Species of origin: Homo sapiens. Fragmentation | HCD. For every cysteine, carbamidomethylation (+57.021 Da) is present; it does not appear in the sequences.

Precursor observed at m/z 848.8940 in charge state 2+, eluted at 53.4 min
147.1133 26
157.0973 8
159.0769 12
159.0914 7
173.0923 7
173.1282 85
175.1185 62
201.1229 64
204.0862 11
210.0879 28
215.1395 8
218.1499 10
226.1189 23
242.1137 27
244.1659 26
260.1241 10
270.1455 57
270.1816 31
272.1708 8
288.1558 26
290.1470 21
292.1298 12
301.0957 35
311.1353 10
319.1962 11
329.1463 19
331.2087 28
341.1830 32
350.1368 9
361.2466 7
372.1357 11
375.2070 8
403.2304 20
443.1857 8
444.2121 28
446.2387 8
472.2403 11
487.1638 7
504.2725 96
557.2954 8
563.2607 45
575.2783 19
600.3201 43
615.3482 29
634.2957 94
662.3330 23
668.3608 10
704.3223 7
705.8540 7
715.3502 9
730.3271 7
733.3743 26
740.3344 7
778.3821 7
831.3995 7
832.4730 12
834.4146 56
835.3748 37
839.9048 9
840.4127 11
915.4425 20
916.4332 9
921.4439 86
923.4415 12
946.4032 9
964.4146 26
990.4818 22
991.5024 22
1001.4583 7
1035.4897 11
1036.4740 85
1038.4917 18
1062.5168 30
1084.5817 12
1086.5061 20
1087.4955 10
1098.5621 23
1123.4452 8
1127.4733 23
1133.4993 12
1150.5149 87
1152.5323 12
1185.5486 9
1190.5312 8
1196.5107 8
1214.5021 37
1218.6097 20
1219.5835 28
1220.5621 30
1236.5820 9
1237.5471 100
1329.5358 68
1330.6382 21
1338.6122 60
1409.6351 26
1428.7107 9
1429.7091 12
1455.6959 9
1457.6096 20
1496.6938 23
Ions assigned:
| m/z | ion |
|---|---|
| 159.0769 | internal SA |
| 173.0923 | internal AT |
| 173.1282 | a2+ |
| 175.1185 | y1+ |
| 201.1229 | b2+ |
| 242.1137 | internal SAT-H2O |
| 260.1241 | internal SAT |
| 270.1455 | b3-H2O+ |
| 288.1558 | b3+ |
| 290.1470 | y2+ |
| 341.1830 | b4-H2O+ |
| 403.2304 | y3+ |
| 563.2607 | y4+ |
| 634.2957 | y5+ |
| 715.3502 | y6-H2O+ |
| 733.3743 | y6+ |
| 740.3344 | y14-NH3++ |
| 834.4146 | y7+ |
| 839.9048 | parent-H2O++ |
| 840.4127 | parent-H2O++ 13C |
| 921.4439 | y8+ |
| 946.4032 | b10-H2O+ |
| 964.4146 | b10+ |
| 1036.4740 | y9+ |
| 1133.4993 | y10-NH3+ |
| 1150.5149 | y10+ |
| 1237.5471 | y11+ |
| 1338.6122 | y12+ |
| 1409.6351 | y13+ |
| 1496.6938 | y14+ |
Rank 1: SLSATSNN(deam)STVACIDR [90%]; or SLSATSN(deam)NSTVACIDR [10%]
Chemical formula: C66H113N21O29S | Monoisotopic mass: 1695.7734 Da | Precursor error: +0.0 ppm | Intensity explained: 49% | Protein: Epidermal growth factor receptor (EGFR, P00533) | Species: Homo sapiens | Residues whose order the peaks leave open: S1-L2